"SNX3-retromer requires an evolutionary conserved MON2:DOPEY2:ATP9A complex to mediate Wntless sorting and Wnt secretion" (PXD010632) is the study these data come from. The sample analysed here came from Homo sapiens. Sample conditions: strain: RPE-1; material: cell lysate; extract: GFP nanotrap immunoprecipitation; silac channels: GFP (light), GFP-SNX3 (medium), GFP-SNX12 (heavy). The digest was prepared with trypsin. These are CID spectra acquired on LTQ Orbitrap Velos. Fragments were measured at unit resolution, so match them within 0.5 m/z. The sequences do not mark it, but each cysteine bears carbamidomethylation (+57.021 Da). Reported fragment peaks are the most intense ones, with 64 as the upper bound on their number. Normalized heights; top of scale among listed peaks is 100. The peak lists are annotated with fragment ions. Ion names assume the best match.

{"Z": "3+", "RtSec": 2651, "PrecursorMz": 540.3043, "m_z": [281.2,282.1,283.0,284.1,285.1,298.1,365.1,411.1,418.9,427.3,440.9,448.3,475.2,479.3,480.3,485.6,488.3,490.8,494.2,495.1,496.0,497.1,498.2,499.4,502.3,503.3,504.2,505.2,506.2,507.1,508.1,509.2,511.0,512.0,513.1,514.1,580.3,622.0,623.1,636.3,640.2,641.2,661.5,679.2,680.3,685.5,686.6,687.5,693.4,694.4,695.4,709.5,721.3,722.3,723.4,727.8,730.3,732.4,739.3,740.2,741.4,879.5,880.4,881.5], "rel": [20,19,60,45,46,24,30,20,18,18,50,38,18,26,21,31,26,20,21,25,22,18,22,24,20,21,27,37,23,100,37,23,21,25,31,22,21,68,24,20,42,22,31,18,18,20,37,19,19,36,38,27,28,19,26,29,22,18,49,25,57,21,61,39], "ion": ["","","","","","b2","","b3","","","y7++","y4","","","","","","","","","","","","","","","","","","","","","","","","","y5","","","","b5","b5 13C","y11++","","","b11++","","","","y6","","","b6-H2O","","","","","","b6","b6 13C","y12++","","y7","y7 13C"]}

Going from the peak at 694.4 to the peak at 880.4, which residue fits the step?
The observed gap, 186.0, agrees with the residue mass of tryptophan (W), 186.1.

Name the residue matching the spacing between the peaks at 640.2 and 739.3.
The residue matching the gap of 99.1 is valine (V), residue mass 99.1.

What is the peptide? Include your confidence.
  HCLQTVWNK[+4.0251]PTVK[+4.0251], probability 0.99

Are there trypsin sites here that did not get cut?
No missed sites.

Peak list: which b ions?
b2, b3, b5, b6 and b11.

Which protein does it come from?
Prosaposin (PSAP, P07602), residues 47 to 59.